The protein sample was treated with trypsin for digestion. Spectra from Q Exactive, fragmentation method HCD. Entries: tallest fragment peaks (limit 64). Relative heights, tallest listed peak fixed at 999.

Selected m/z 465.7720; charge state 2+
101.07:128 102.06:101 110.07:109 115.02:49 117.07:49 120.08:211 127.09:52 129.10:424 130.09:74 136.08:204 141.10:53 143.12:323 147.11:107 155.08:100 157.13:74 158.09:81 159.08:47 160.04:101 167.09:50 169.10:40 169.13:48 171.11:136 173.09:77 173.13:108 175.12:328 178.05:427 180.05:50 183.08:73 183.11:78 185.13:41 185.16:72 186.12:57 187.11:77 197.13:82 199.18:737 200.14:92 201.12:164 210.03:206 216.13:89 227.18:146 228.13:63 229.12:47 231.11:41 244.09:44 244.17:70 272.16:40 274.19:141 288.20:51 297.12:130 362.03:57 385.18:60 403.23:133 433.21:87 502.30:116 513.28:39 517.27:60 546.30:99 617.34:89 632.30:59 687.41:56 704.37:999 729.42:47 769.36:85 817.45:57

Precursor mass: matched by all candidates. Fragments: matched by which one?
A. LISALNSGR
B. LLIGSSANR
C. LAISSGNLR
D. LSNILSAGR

The answer is A, LISALNSGR. The number of matched b and y ions is 7 for A, 4 for B, 5 for C and 3 for D.

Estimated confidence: high, 99%
Peaks accounted for: y1 (175.12), y4 (433.21), y5 (546.30), y6 (617.34), y7 (704.37), y8 (817.45), b2 (227.18), y1-17 (158.09), a2 (199.18), internal-ISA (272.16)